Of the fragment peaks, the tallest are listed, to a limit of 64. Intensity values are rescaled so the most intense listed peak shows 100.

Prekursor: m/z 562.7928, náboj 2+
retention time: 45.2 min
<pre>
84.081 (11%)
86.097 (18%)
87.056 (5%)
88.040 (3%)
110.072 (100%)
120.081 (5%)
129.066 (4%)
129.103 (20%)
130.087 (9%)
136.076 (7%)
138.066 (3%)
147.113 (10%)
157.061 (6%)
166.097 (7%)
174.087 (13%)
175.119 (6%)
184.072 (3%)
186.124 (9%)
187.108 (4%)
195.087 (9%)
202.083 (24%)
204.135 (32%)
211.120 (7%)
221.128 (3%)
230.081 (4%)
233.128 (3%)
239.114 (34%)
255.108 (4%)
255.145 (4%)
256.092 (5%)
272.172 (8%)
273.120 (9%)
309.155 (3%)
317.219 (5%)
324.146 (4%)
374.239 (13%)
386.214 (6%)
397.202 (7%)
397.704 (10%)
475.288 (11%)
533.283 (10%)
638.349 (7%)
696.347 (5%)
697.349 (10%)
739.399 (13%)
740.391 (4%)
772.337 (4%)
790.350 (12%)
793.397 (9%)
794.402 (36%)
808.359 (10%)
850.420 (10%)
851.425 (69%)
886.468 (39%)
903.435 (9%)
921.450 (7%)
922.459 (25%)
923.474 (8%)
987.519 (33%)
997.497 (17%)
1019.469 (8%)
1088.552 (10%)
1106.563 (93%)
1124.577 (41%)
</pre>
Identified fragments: imm(K-NH3) 84.081 | imm(L/I) 86.097 | imm(H) 110.072 | imm(F) 120.081 | y1-H2O+ 129.103 | y1-NH3+ 130.087 | imm(Y) 136.076 | y1+ 147.113 | y2-H2O+ 186.124 | y2-NH3+ 187.108 | y2+ 204.135 | a2+ 211.120 | b2+ 239.114 | y3+ 317.219 | y4+ 374.239 | y5+ 475.288 | y6+ 638.349 | y7+ 739.399 | b7-H2O+ 790.350 | b7+ 808.359 | y8+ 886.468 | b8-H2O+ 903.435 | b8+ 921.450 | y9+ 987.519 | p+ 1124.577
Putative peptide: HTFTYTGLGK
ID confidence: almost certain
Calculated mass: 1123.5662 Da | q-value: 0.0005 | Protein match: Mediator of RNA polymerase II transcription subunit 12 (MED12, Q93074) | Precursor neutral mass: 1123.571 Da | Residues whose order the peaks leave open: none
Probably co-isolated: NSAGPYFNPR (2+, m/z 561.77): y1+ 175.119 | b2+ 202.083 | y2+ 272.172 | b3+ 273.120 | y3+ 386.214 | y4+ 533.283 | y5+ 696.347 | y6+ 793.397 | y7+ 850.420

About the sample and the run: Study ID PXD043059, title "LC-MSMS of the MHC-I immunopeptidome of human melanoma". Sample origin: Homo sapiens. Sample details: extract: MHC class I immunoprecipitated peptides. No protease was used to prepare these peptides. Tandem mass spectra were obtained on orbitrap.